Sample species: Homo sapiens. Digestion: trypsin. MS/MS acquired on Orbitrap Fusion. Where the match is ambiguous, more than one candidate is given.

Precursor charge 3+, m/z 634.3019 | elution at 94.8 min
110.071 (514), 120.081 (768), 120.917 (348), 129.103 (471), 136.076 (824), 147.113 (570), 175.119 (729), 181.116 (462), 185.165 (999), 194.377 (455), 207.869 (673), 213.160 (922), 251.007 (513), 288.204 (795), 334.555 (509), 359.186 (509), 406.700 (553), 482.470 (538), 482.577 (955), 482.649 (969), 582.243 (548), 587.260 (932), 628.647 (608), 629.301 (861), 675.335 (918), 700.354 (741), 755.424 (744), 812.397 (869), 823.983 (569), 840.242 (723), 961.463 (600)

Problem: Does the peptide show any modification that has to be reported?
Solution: No, none to report.

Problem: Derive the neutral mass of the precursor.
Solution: Neutral mass = 3 × (m/z − 1.00728) = 1899.884 Da.

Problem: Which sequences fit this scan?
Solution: RWEDIFNQHEEELR
Conf.: secure

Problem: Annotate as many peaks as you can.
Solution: {"110.071": "imm(H)", "120.081": "imm(F)", "175.119": "y1", "288.204": "y2", "406.700": "y6^2+", "587.260": "b4", "675.335": "y5", "700.354": "b5", "812.397": "y6", "961.463": "b7"}

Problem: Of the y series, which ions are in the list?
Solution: y1, y2, y5 and y6.

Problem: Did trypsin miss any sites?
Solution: The number of missed sites is 1: after R1.